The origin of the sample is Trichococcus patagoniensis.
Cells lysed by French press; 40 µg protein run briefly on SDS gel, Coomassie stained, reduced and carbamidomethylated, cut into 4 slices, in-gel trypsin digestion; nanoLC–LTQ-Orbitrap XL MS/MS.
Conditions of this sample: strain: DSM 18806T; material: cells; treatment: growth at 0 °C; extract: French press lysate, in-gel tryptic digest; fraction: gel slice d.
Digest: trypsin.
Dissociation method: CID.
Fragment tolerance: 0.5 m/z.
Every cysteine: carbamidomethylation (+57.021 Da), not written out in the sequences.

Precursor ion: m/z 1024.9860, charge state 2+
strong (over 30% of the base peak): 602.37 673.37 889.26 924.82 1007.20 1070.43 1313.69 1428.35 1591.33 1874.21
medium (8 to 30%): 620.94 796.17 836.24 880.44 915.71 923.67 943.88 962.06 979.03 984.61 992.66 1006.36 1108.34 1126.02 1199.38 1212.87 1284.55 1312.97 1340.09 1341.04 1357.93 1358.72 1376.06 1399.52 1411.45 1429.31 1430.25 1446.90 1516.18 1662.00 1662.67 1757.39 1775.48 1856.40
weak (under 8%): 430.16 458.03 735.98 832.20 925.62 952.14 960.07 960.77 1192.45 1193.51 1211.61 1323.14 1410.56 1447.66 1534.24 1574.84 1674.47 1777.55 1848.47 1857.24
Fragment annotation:
* 602.37 = y5
* 673.37 = y6 +A
* 836.24 = y7 +Y
* 1070.43 = y9 +M(+15.99)S
* 1199.38 = y10 +E
* 1313.69 = y11 +N
* 1428.35 = y12 +D
* 1591.33 = y13 +Y
* 796.17 = y13²⁺
* 1777.55 = y14 +W
* 889.26 = y14²⁺
* 1848.47 = y15 +A
* 924.82 = y15²⁺
* 458.03 = b4
* 620.94 = b5 +Y
* 735.98 = b6 +D
* 979.03 = b8 +NE
* 1534.24 = b13
* 1662.67 = b14 +Q
* 1775.48 = b15 +L
* 1410.56 = y12-H2O
* 1411.45 = y12-NH3
* 880.44 = y14-H2O²⁺
* 832.20 = b7-H2O
* 1108.34 = b9-H2O
* 430.16 = a4
* 1429.31 = y12 iso1
Likeliest peptide: TVAWYDNEM(+15.99)SYASQLVR (confidence 0.99)
Calculated mass: 2047.9309 Da; Intensity explained: 58%; Cleavages seen: 13 of 16; Source protein: Glyceraldehyde-3-phosphate dehydrogenase (C8U37_105161, A0A2T5IN64); Species: Trichococcus patagoniensis; Precursor neutral mass: 2047.957 Da; Residues the ladder does not order: T1-V2, M9-S10, V16-R17